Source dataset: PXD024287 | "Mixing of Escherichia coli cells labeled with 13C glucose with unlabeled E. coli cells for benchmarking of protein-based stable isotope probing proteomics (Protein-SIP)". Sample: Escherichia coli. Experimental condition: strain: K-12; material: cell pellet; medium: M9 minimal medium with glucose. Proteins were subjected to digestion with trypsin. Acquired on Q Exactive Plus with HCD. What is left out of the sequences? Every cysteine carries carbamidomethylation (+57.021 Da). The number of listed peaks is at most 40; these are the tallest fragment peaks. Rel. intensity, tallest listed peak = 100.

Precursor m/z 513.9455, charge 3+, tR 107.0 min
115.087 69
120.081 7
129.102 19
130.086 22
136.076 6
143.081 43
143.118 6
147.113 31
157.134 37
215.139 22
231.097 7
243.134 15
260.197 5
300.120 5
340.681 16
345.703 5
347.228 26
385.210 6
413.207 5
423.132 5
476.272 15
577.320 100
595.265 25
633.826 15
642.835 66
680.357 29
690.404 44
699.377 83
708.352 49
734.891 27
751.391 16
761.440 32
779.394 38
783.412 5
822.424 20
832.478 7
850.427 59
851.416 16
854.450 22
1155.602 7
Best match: unassigned